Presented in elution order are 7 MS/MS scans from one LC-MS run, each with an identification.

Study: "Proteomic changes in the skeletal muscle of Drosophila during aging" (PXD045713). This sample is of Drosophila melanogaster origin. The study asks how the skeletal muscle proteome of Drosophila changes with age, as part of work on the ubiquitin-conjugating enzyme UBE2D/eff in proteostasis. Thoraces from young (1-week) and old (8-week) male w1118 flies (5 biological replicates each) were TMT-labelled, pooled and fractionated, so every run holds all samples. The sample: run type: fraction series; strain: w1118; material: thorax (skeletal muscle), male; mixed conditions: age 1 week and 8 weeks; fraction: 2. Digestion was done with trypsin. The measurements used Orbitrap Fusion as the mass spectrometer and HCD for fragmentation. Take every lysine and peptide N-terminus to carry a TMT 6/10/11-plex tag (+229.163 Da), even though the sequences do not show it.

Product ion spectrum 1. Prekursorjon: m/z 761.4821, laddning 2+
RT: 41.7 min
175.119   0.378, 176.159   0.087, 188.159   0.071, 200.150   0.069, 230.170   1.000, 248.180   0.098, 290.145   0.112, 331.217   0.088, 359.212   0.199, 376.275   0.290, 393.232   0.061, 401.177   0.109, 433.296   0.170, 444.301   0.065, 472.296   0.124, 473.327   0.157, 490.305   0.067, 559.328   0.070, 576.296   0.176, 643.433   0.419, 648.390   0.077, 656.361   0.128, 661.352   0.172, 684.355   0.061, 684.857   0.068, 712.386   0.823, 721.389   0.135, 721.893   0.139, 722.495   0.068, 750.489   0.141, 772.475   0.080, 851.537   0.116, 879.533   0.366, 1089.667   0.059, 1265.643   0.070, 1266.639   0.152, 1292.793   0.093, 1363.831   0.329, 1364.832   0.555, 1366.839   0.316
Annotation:
ion	m/z
y1+	376.275
y2+	433.296
y4+	643.433
y5+	772.475
b1+	393.232
b2+	750.489
b3+	879.533
b5+	1089.667
a2+	722.495
a3+	851.537
tag ion	230.170
Top hit: YKEPLGK (0.99)

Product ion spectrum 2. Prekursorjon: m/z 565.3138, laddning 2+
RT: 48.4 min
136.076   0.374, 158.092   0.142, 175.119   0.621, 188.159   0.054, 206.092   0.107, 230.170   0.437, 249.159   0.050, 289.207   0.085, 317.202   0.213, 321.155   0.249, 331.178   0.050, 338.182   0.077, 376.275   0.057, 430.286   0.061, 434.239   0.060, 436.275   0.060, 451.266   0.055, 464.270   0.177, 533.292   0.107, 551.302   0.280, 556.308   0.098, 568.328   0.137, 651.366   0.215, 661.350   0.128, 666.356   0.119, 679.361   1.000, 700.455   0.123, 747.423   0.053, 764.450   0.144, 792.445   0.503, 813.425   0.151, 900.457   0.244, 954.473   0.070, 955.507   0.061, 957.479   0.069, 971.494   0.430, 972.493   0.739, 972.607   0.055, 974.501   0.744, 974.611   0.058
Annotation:
ion	m/z
y1+	175.119
y2+	338.182
y3+	451.266
y5+	666.356
y6+	813.425
b1+	317.202
b2+	464.270
b3+	551.302
b4+	679.361
b5+	792.445
b6+	955.507
y1-NH3+	158.092
y2-NH3+	321.155
y3-NH3+	434.239
b3-H2O+	533.292
b4-H2O+	661.350
a1+	289.207
a2+	436.275
a4+	651.366
a5+	764.450
parent-H2O++	556.308
immonium Y	136.076
tag ion	230.170
Top hit: SFSQLYR (0.99)

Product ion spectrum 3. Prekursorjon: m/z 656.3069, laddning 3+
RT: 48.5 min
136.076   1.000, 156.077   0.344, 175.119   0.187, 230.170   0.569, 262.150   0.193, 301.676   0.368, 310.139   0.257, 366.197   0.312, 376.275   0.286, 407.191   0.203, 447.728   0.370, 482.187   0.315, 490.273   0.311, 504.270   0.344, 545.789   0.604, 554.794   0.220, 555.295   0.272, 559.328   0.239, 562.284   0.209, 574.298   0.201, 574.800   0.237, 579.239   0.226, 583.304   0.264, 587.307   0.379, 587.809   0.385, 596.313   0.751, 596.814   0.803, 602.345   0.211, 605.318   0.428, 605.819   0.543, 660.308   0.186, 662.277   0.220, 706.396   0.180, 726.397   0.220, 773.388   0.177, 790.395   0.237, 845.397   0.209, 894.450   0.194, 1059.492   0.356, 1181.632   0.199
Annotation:
ion	m/z
y1+	175.119
y5+	660.308
y6+	773.388
b3+	562.284
b5+	790.395
b5-CH4SO+	726.397
tag ion	230.170
Top hit: NM[Oxidation]ALDMGSELENQNR (0.90)

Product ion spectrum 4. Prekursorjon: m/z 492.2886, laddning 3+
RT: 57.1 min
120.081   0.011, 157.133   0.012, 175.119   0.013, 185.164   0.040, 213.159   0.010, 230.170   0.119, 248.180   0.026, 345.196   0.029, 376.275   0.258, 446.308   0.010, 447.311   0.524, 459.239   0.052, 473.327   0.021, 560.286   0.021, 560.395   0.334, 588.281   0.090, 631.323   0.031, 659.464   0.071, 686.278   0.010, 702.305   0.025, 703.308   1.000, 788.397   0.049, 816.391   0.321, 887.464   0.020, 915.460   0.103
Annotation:
ion	m/z
y1+	376.275
y2+	447.311
y3+	560.395
y4+	659.464
b1+	345.196
b2+	459.239
b3+	588.281
b4+	703.308
b5+	816.391
b6+	915.460
b4-NH3+	686.278
a3+	560.286
a5+	788.397
a6+	887.464
internal IV-CO	185.164
internal IV	213.159
tag ion	230.170
Top hit: DNEDIVIAK (0.99)

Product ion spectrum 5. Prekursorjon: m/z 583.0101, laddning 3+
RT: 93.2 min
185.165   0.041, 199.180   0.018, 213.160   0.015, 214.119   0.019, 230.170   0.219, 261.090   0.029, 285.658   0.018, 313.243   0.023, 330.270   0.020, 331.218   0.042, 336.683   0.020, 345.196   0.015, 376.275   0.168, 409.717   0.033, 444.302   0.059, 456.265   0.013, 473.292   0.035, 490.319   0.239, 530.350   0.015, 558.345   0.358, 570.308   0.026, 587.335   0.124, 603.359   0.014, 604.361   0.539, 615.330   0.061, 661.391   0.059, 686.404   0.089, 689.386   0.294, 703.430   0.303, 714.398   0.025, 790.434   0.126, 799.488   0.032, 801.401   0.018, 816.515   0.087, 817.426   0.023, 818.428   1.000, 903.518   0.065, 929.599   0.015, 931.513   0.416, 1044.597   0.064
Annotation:
ion	m/z
y1+	376.275
y2+	490.319
y3+	604.361
y4+	703.430
y5+	816.515
y6+	929.599
b1+	331.218
b2+	444.302
b3+	558.345
b4+	689.386
b5+	818.428
b6+	931.513
b7+	1044.597
y2-NH3+	473.292
y3-NH3+	587.335
y4-NH3+	686.404
y5-NH3+	799.488
b5-NH3+	801.401
a3+	530.350
a4+	661.391
a5+	790.434
a6+	903.518
internal IV-CO	185.165
internal IV	213.160
internal VN	214.119
internal ME	261.090
tag ion	230.170
Top hit: TLNMEIIVNNK (0.99)

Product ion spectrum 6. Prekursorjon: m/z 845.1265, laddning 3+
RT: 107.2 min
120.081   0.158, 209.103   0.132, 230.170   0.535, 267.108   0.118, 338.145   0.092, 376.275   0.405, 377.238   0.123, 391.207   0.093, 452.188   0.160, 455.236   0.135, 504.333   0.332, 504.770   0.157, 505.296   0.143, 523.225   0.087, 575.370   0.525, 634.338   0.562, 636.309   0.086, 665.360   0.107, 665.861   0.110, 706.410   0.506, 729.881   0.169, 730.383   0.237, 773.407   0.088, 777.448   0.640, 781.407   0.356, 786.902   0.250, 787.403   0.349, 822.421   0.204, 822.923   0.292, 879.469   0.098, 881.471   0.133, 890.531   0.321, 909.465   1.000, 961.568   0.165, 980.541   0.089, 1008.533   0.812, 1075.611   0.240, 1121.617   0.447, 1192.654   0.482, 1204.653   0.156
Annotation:
ion	m/z
y1+	376.275
y2+	504.333
y3+	575.370
y4+	706.410
y5+	777.448
y6+	890.531
y7+	961.568
y8+	1075.611
y9+	1204.653
b1+	377.238
b2+	505.296
b3+	634.338
b4+	781.407
b5+	909.465
b6+	1008.533
b7+	1121.617
b8+	1192.654
b9++	665.360
b10++	729.881
b11++	786.902
b12++	822.421
a5+	881.471
a6+	980.541
internal AH	209.103
internal HE	267.108
internal AHE	338.145
internal AHEN	452.188
immonium F	120.081
tag ion	230.170
b9++ 13C	665.861
b10++ 13C	730.383
b11++ 13C	787.403
b12++ 13C	822.923
Top hit: FQEFQVIAHENALAMAQK (0.99)

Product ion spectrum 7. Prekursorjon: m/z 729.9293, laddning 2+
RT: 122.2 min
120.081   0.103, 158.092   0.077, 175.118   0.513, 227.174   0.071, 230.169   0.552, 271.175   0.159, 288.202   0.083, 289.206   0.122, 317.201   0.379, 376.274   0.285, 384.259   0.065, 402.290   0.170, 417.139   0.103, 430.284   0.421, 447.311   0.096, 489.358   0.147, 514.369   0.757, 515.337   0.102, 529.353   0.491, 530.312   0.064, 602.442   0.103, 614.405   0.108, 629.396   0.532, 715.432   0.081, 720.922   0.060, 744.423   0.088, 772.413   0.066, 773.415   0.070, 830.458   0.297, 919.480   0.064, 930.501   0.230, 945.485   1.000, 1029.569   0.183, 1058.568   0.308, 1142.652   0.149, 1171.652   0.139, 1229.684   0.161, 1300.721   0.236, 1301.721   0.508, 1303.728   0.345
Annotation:
ion	m/z
y1+	175.118
y2+	288.202
y4+	514.369
y5+	629.396
y6+	744.423
y7+	930.501
y8+	1029.569
y9+	1142.652
b1+	317.201
b2+	430.284
b3+	529.353
b4+	715.432
b5+	830.458
b6+	945.485
b7+	1058.568
b8+	1171.652
y1-NH3+	158.092
y2-NH3+	271.175
y3-NH3+	384.259
a1+	289.206
a2+	402.290
parent-H2O++	720.922
internal LL	227.174
internal WDD	417.139
tag ion	230.169
Top hit: SIVWDDLLLR (0.99)